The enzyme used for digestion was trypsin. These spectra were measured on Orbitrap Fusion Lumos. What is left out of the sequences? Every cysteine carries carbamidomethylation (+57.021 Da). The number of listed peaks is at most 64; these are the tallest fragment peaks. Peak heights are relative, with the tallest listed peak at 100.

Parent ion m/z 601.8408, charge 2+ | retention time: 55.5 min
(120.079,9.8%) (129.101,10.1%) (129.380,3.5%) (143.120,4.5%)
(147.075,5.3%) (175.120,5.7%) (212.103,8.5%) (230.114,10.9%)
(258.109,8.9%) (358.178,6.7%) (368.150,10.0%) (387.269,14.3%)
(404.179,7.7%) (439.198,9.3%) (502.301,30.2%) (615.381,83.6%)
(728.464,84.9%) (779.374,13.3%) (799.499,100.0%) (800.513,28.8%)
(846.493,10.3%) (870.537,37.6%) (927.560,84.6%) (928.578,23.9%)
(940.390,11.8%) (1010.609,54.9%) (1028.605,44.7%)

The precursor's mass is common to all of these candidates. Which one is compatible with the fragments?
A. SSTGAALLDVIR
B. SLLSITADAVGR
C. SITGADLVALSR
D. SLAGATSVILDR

The answer is A.

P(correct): 99%
Fragment assignments: a2 147.08 | y1 175.12 | TGA-H2O internal 212.10 | TGA internal 230.11 | b3-H2O 258.11 | y3 387.27 | b5 404.18 | y4 502.30 | y5 615.38 | y6 728.46 | y7 799.50 | y8 870.54 | y9 927.56 | y10-H2O 1010.61 | y10 1028.61